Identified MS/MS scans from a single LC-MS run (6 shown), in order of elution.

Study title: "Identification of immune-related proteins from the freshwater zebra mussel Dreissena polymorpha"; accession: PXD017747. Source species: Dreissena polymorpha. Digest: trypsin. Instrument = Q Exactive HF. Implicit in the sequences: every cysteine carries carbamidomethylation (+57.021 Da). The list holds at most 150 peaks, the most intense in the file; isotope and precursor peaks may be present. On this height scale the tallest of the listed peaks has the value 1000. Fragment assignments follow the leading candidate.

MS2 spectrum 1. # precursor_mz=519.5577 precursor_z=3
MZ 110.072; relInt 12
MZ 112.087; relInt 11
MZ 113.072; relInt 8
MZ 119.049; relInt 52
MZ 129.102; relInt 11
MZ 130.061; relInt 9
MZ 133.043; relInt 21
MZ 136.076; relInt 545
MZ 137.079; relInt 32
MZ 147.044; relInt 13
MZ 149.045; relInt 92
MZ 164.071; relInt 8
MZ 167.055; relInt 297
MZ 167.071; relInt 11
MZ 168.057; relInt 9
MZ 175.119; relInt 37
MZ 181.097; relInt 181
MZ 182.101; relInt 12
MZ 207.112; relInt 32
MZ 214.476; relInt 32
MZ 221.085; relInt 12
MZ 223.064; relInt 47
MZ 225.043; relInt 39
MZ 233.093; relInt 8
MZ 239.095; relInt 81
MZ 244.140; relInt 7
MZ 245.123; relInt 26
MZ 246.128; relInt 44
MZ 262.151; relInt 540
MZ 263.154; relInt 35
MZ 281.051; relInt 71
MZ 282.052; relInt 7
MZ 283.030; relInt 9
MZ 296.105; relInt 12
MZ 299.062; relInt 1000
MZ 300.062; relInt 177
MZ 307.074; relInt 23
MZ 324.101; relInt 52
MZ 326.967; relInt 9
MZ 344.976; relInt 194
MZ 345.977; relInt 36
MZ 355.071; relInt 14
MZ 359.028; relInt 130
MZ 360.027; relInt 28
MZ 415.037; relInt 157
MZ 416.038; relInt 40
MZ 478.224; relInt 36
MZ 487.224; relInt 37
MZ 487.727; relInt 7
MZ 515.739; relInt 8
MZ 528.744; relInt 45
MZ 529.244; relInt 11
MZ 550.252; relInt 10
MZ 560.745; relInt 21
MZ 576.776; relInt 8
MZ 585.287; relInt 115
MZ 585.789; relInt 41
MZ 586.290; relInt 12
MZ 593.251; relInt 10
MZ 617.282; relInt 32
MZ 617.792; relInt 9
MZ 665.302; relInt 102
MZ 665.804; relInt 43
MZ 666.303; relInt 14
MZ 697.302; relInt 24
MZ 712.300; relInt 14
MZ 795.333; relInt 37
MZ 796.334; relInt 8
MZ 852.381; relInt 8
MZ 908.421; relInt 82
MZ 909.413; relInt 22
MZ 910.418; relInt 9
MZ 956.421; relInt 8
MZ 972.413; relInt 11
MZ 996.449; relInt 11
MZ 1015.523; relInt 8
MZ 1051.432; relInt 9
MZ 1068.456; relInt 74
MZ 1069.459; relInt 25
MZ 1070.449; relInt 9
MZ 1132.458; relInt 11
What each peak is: 175.119 is y1 +R, 262.151 is y2 +S, 478.224 is y4 +TD, 593.251 is y5 +D, 487.224 is y8++ +SHR, 560.745 is y9++ +M[Oxidation], 617.282 is y10++ +L, 697.302 is y11++ +C, 324.101 is b2 +YC, 244.140 is y2-H2O, 245.123 is y2-NH3, 956.421 is y8-NH3, 528.744 is y9-CH4SO++, 585.287 is y10-CH4SO++, 665.302 is y11-CH4SO++, 296.105 is a2, 110.072 is H immonium, 112.087 is R-NH3 immonium, 133.043 is C(cam) immonium, 136.076 is Y immonium, 137.079 is Y immonium isotope, 263.154 is y2 isotope, 487.727 is y8++ isotope, 529.244 is y9-CH4SO++ isotope, 585.789 is y10-CH4SO++ isotope, 586.290 is y10-CH4SO++ 2nd isotope, 665.804 is y11-CH4SO++ isotope, 666.303 is y11-CH4SO++ 2nd isotope
Sequence: YCLM[Oxidation]SHRDTDSR (99%)
Mods: oxidation on M4
Molecular formula: C61H97N21O23S2
Explained intensity: 37%
Taxon: Dreissena polymorpha

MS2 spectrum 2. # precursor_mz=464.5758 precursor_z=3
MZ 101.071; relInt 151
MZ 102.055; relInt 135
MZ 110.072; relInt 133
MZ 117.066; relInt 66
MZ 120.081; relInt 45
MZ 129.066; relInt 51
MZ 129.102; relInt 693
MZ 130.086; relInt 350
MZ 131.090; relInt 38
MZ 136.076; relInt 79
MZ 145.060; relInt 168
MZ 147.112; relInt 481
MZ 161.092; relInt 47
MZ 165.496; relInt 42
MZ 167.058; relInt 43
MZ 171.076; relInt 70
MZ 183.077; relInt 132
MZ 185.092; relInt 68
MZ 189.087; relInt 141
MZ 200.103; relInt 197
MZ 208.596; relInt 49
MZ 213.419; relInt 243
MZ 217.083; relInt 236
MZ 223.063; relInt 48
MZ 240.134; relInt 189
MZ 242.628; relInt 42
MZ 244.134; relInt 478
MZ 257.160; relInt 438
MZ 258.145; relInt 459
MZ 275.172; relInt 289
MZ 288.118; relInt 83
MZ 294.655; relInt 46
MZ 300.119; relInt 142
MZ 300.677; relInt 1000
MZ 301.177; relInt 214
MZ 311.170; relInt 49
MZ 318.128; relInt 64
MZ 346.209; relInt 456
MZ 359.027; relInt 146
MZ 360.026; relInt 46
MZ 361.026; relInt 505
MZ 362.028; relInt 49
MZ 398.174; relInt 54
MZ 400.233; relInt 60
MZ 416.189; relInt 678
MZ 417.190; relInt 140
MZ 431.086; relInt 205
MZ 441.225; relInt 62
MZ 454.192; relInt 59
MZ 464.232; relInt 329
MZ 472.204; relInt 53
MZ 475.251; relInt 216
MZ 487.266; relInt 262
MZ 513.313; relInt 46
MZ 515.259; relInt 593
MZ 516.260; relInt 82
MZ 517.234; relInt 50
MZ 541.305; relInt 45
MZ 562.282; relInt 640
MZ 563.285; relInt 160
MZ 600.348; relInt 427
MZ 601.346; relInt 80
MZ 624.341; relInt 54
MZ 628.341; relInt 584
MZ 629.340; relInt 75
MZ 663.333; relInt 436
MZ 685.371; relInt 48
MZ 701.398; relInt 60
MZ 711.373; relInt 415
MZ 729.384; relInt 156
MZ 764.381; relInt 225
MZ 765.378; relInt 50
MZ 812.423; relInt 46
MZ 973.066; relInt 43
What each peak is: 147.112 is y1 +K, 275.172 is y2 +Q, 346.209 is y3 +A, 475.251 is y4 +E, 562.282 is y5 +S, 663.333 is y6 +T, 764.381 is y7 +T, 624.341 is y11++, 145.060 is b2 +SG, 416.189 is b4 +DR, 208.596 is b4++, 515.259 is b5 +V, 628.341 is b6 +L, 729.384 is b7 +T, 129.102 is y1-H2O, 130.086 is y1-NH3, 257.160 is y2-H2O, 258.145 is y2-NH3, 398.174 is b4-H2O, 711.373 is b7-H2O, 812.423 is b8-H2O, 117.066 is a2, 487.266 is a5, 600.348 is a6, 701.398 is a7, 161.092 is int(TS-CO), 171.076 is int(TS-H2O), 189.087 is int(TS), 200.103 is int(AQ), 217.083 is int(SE), 288.118 is int(SEA), 300.119 is int(TSE-H2O), 318.128 is int(TSE), 101.071 is Q immonium, 102.055 is E immonium, 131.090 is y1-NH3 isotope, 417.190 is b4 isotope, 516.260 is b5 isotope, 563.285 is y5 isotope, 601.346 is a6 isotope, 629.340 is b6 isotope, 765.378 is y7 isotope
Sequence: SGDRVLTTSEAQK (99%)
Mods: none
Molecular formula: C56H98N18O23
Explained intensity: 69%
Taxon: Dreissena polymorpha

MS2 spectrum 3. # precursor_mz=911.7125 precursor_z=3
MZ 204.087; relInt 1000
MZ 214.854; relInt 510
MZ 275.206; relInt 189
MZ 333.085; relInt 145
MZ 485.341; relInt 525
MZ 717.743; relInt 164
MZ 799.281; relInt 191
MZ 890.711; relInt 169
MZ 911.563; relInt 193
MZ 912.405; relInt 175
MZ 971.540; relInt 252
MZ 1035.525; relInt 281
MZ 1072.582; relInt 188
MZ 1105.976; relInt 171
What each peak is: 275.206 is y2 +KK, 485.341 is y4 +PL, 1035.525 is y9, 333.085 is b3 +GDC, 717.743 is b13++, 799.281 is b14++ +Y, 1072.582 is y10-CH4SO
Sequence: GDCKGGTCHCDEGYTGVSCM[Oxidation]PLKK (90%)
Mods: oxidation on M20
Molecular formula: C108H173N33O40S5
Explained intensity: 41%

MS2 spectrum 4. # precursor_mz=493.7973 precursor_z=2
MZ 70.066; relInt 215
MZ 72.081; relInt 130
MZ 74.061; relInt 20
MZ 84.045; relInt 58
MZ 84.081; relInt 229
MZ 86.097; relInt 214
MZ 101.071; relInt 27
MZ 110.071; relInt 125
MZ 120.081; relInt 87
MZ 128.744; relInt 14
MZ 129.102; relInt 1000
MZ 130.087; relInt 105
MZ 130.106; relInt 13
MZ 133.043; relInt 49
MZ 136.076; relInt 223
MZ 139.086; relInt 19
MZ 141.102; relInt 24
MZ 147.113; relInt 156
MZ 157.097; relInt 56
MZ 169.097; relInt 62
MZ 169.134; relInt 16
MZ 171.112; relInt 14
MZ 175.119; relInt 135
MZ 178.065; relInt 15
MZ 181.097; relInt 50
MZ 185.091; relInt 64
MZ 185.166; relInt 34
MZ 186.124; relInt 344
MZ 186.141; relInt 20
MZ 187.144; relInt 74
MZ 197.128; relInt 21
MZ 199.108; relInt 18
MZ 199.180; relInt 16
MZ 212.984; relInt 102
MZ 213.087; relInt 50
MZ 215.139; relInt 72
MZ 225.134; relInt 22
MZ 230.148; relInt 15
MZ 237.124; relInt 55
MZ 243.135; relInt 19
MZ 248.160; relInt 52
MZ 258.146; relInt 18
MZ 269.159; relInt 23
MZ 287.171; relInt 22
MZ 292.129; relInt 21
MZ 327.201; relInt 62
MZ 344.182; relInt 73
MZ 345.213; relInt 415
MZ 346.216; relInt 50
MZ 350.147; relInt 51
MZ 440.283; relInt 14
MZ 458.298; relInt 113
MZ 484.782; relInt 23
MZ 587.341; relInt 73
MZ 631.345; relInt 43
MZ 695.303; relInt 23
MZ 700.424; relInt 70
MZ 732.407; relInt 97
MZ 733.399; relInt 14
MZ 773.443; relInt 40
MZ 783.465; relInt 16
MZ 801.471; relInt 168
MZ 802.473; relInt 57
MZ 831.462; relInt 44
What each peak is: 147.113 is y1 +K, 248.160 is y2 +T, 345.213 is y3 +P, 458.298 is y4 +L, 587.341 is y5 +E, 700.424 is y6 +I, 801.471 is y7 +T, 186.124 is b2 +GK, 287.171 is b3 +T, 129.102 is y1-H2O, 130.087 is y1-NH3, 230.148 is y2-H2O, 327.201 is y3-H2O, 440.283 is y4-H2O, 783.465 is y7-H2O, 169.097 is b2-NH3, 269.159 is b3-H2O, 344.182 is int(TIE), 70.066 is P immonium, 74.061 is T immonium, 84.045 is E-H2O immonium, 84.081 is K-NH3 immonium, 86.097 is L/I immonium, 130.106 is y1-H2O isotope, 346.216 is y3 isotope, 802.473 is y7 isotope
Sequence: GKTIELPTK (99%)
Mods: none
Molecular formula: C44H79N11O14
Explained intensity: 65%
Taxon: Dreissena polymorpha

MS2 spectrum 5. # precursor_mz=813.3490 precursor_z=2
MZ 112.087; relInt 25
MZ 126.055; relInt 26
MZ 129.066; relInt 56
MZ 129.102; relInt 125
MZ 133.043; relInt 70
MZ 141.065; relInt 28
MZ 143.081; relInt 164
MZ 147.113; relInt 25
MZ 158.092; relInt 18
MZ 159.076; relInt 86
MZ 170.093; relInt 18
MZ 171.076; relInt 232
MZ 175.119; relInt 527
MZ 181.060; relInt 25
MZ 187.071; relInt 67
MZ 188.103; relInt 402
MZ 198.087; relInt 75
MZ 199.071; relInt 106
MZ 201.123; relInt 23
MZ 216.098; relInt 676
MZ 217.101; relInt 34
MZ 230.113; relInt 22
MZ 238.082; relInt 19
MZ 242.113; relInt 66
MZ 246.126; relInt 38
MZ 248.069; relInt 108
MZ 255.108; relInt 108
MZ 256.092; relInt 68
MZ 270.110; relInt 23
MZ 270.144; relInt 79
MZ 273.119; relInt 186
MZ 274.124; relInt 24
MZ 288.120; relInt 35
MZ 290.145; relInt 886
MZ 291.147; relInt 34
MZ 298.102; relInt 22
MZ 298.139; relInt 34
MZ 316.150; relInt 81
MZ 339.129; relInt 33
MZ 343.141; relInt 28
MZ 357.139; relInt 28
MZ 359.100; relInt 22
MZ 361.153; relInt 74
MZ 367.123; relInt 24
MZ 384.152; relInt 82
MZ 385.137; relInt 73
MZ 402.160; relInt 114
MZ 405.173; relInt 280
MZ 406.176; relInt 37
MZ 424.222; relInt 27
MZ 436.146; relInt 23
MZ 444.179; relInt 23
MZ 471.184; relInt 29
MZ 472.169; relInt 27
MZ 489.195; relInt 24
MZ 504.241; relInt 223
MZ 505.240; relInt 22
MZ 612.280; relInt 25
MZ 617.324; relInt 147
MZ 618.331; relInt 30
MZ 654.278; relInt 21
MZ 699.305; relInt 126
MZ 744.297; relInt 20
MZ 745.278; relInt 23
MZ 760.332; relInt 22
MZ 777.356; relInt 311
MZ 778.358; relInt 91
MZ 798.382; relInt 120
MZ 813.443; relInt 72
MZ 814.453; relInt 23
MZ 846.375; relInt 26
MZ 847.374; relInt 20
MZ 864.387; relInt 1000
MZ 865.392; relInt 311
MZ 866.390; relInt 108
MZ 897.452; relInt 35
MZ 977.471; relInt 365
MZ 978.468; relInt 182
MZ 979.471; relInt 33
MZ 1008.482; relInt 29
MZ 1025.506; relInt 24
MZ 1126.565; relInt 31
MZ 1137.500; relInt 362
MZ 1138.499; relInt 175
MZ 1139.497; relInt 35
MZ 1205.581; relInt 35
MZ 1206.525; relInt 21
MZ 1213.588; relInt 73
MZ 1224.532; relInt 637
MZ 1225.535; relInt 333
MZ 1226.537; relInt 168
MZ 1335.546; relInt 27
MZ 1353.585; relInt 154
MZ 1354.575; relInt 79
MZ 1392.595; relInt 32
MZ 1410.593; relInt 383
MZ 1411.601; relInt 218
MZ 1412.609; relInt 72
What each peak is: 175.119 is y1 +R, 290.145 is y2 +D, 405.173 is y3 +D, 504.241 is y4 +V, 617.324 is y5 +I, 777.356 is y6 +C, 864.387 is y7 +S, 977.471 is y8 +L, 1137.500 is y9 +C, 1224.532 is y10 +S, 1353.585 is y11 +E, 1410.593 is y12 +G, 216.098 is b2 +NT, 273.119 is b3 +G, 402.160 is b4 +E, 489.195 is b5 +S, 158.092 is y1-NH3, 760.332 is y6-NH3, 846.375 is y7-H2O, 1206.525 is y10-H2O, 1392.595 is y12-H2O, 198.087 is b2-H2O, 199.071 is b2-NH3, 255.108 is b3-H2O, 256.092 is b3-NH3, 384.152 is b4-H2O, 385.137 is b4-NH3, 471.184 is b5-H2O, 472.169 is b5-NH3, 744.297 is b7-H2O, 745.278 is b7-NH3, 188.103 is a2, 141.065 is int(TG-H2O), 159.076 is int(TG), 187.071 is int(GE), 201.123 is int(LS), 246.126 is int(CL-CO), 248.069 is int(SC), 270.110 is int(TGE-H2O), 274.124 is int(CL), 288.120 is int(TGE), 343.141 is int(SCL-H2O), 361.153 is int(SCL), 112.087 is R-NH3 immonium, 133.043 is C(cam) immonium, 217.101 is b2 isotope, 291.147 is y2 isotope, 406.176 is y3 isotope, 505.240 is y4 isotope, 618.331 is y5 isotope, 778.358 is y6 isotope, 847.374 is y7-H2O isotope, 865.392 is y7 isotope, 866.390 is y7 2nd isotope, 978.468 is y8 isotope, 979.471 is y8 2nd isotope, 1138.499 is y9 isotope, 1139.497 is y9 2nd isotope, 1225.535 is y10 isotope, 1226.537 is y10 2nd isotope, 1411.601 is y12 isotope, 1412.609 is y12 2nd isotope
Sequence: NTGESCLSCIVDDR (99%)
Mods: only the fixed ones
Molecular formula: C62H104N20O27S2
Explained intensity: 84%
Taxon: Dreissena polymorpha

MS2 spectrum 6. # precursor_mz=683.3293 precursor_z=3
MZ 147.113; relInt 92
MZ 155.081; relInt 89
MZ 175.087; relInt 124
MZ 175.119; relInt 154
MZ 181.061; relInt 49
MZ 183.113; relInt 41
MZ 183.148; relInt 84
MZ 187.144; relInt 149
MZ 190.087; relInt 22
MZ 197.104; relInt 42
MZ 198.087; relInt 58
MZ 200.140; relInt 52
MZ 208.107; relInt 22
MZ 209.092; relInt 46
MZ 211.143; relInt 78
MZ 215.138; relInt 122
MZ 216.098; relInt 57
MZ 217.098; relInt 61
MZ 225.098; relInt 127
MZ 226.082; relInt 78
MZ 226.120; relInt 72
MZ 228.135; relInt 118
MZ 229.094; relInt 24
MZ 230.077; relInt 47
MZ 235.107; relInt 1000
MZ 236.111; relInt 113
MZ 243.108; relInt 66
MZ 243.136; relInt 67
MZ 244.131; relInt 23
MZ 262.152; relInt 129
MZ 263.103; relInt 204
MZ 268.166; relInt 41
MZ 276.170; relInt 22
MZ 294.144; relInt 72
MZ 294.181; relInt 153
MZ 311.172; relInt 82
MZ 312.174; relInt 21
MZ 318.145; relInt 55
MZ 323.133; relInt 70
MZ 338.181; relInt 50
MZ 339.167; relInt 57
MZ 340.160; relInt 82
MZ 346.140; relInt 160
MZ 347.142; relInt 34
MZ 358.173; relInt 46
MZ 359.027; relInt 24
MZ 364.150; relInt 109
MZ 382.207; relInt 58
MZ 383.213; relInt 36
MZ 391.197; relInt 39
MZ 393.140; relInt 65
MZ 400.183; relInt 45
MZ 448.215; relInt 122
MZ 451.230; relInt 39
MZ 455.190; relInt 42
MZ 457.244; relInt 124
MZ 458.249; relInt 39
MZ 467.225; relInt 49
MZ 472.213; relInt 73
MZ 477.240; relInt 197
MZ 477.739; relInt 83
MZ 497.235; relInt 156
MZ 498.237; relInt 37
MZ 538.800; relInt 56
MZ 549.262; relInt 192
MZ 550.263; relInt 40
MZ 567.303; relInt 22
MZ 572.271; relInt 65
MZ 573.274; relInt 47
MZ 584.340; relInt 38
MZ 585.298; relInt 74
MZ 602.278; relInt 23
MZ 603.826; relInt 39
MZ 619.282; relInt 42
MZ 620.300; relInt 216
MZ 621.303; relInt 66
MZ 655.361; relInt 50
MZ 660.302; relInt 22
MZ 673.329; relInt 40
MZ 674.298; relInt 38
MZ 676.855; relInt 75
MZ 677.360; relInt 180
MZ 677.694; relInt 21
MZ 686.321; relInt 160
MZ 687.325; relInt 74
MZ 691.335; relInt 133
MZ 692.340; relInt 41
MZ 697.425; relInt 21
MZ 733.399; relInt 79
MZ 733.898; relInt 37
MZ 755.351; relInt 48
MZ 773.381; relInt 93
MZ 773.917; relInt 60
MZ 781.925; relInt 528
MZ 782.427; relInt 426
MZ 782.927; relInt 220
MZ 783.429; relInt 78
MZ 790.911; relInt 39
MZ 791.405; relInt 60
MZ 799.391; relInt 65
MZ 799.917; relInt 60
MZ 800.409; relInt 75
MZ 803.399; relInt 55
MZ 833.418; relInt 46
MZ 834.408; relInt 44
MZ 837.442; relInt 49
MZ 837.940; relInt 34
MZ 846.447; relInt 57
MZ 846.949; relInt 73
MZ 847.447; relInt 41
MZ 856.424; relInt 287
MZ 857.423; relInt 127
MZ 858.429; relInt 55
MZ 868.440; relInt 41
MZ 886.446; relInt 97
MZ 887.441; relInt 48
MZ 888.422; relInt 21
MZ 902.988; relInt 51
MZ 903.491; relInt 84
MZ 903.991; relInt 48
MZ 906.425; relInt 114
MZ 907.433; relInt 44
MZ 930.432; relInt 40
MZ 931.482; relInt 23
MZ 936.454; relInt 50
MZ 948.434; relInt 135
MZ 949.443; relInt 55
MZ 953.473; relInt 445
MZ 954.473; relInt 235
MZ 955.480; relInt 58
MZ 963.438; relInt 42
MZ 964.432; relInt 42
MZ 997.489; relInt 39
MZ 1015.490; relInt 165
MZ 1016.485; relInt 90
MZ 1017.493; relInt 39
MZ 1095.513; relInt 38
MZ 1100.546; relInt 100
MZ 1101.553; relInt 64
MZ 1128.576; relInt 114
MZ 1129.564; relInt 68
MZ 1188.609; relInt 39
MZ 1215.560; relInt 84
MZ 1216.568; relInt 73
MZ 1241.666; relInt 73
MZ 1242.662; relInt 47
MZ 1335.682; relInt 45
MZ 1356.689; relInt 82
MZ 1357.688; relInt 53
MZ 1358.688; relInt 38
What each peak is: 147.113 is y1 +K, 294.181 is y2 +F, 457.244 is y3 +Y, 572.271 is y4 +D, 686.321 is y5 +N, 799.391 is y6 +L, 856.424 is y7 +G, 953.473 is y8 +P, 1100.546 is y9 +F, 1215.560 is y10 +D, 263.103 is b2 +DF, 364.150 is b3 +T, 477.240 is b4 +L, 833.418 is b7 +NNK, 948.434 is b8 +D, 1095.513 is b9 +F, 276.170 is y2-H2O, 391.197 is y6-H2O++, 936.454 is y8-NH3, 834.408 is y14-NH3++, 346.140 is b3-H2O, 930.432 is b8-H2O, 673.329 is b12-NH3++, 235.107 is a2, 268.166 is int(PGL), 358.173 is int(NKD), 382.207 is int(PGLN), 393.140 is int(NDY), 400.183 is int(GLND), 472.213 is int(NNKD), 497.235 is int(PGLND), 660.302 is int(PGLNDY), 236.111 is a2 isotope, 347.142 is b3-H2O isotope, 458.249 is y3 isotope, 498.237 is int(PGLND) isotope, 573.274 is y4 isotope, 687.325 is y5 isotope, 857.423 is y7 isotope, 858.429 is y7 2nd isotope, 949.443 is b8 isotope, 954.473 is y8 isotope, 955.480 is y8 2nd isotope, 1101.553 is y9 isotope, 1216.568 is y10 isotope
Sequence: DFTLNNKDFPGLNDYFK (99%)
Mods: none
Molecular formula: C95H134N22O29
Explained intensity: 40%
Taxon: Dreissena polymorpha